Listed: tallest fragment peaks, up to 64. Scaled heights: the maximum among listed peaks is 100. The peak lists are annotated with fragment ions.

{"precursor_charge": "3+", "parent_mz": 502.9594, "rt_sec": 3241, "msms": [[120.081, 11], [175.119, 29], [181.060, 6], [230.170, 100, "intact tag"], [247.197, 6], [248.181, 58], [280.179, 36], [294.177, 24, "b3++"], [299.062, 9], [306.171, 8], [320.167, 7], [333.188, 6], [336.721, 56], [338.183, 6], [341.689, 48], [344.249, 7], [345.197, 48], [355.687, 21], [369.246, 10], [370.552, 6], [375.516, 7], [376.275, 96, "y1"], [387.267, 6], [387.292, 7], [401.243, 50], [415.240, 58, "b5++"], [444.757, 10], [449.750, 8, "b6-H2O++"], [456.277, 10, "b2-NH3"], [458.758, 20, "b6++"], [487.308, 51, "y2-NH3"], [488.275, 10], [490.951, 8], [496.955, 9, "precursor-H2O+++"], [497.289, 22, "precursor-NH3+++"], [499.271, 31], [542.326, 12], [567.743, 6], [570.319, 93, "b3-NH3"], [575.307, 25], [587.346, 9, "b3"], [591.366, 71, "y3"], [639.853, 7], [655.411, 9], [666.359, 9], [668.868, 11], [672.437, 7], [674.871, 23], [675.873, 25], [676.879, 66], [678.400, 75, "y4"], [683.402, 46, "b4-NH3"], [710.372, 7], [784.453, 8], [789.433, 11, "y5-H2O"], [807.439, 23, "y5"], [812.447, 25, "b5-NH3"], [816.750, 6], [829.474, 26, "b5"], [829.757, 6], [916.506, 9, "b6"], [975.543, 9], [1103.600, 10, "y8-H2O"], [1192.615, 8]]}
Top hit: [+229.1629]-RSNLESSQK[+229.1629]
Confidence in the match: 0.99
Chemical formula: C57[13C]8H113N17[15N]2O21
Calculated monoisotopic mass: 1505.8567 Da
Mass error: -0.3 ppm
Explained intensity: 51%
Bond coverage: 5 of 8
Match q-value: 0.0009
From protein: Serine-protein kinase ATM (ATM, Q13315)
Organism: Homo sapiens
Precursor neutral mass: 1505.856 Da
Order taken from the database: R1-N3, S7-Q8

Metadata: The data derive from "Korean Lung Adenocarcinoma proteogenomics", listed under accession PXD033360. Sampled organism(s): Homo sapiens. Experimental condition: material: lung tissue; clinical group: never-smoker lung adenocarcinoma without EGFR or ALK alteration; extract: tryptic peptides, high-pH reversed-phase fraction, global proteome; fraction: 12. Digestion of the proteins employed trypsin. Run on Q Exactive, fragmented with HCD.